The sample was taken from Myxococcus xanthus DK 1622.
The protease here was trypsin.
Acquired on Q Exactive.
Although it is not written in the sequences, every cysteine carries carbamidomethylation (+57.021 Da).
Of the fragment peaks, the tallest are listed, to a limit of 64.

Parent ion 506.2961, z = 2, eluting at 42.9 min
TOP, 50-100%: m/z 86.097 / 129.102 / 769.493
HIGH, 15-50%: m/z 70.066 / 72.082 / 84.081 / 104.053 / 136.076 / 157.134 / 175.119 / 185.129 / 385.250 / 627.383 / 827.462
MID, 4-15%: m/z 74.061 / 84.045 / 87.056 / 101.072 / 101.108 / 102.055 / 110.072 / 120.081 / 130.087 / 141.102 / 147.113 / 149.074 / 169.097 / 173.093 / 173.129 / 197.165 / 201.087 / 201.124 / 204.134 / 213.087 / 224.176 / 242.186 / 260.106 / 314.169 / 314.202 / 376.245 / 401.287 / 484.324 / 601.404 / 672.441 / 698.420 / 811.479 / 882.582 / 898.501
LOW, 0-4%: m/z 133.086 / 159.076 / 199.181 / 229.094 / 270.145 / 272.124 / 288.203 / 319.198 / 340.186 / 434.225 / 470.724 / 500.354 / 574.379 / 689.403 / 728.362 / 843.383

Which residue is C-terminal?
It is arginine (R).

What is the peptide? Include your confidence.
LAEAPEIIR [very strong]

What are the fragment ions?
70.066	immonium P
84.045	immonium E-H2O
86.097	immonium L/I
102.055	immonium E
157.134	a2
175.119	y1
185.129	b2
272.124	AEA internal
288.203	y2
314.169	b3
340.186	PEI internal
401.287	y3
627.383	y5
698.420	y6
827.462	y7
898.501	y8
Likely interfering peptide: KLPATVLIR, 2+, precursor 505.84. Ions: b2 242.186, y4 500.354, y5 601.404, y6 672.441, y7 769.493, y8 882.582